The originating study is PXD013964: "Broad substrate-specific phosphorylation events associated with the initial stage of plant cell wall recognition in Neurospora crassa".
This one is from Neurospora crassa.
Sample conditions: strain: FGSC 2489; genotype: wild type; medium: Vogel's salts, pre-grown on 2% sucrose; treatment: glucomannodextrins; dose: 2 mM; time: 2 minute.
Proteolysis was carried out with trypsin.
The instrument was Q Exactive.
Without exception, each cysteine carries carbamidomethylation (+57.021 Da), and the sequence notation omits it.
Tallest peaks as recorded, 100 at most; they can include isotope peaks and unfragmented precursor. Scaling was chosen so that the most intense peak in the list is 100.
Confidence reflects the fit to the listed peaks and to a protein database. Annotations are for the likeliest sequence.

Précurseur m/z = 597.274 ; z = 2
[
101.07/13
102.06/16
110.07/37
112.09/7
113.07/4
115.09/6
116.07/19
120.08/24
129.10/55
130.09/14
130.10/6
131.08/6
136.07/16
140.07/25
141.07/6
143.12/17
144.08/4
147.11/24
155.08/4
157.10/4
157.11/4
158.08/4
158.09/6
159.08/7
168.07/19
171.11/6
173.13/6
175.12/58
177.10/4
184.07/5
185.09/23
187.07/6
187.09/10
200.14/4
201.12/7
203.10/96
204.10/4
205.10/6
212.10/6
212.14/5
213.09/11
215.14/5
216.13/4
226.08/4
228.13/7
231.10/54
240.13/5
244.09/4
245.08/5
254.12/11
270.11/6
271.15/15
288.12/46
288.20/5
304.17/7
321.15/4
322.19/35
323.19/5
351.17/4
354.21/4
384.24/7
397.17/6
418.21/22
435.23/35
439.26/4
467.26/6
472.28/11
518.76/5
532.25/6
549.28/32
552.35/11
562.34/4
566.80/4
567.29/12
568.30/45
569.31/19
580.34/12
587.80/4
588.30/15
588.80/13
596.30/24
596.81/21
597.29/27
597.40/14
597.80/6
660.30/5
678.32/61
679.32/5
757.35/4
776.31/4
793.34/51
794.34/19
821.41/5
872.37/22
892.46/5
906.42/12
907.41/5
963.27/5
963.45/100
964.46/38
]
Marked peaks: y8 (963.45), a2 (203.10), y5 (678.32), y1 (175.12), b2 (231.10), y6 (793.34), b3 (288.12), y8 isotope (964.46), y3 (435.23), y4 (549.28), y3-NH3 (418.21), y6 isotope (794.34), GL-CO internal (143.12), imm(E) (102.06), imm(Y) (136.07), y7 (906.42), b2-H2O (213.09), EG-CO internal (159.08), imm(R-NH3) (112.09), y1-NH3 (158.09), GL internal (171.11), NP internal (212.10), y4-NH3 (532.25), b3-H2O (270.11), EG internal (187.07), y5 isotope (679.32), y5-H2O (660.30), DE internal (245.08), EN-H2O internal (226.08), a2 isotope (204.10), y1-H2O (157.11), EN internal (244.09), y6-NH3 (776.31), y2-NH3 (321.15)
Possible identities: {"TEGLDENPYR": 0.99}
Modified residues: none
Intensity explained: 50%
Bond coverage: 7 of 9
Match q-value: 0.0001
Protein's organism: Neurospora crassa
Measured neutral mass: 1192.533 Da
Order not fixed by the main ion series: T1-E2, P8-Y9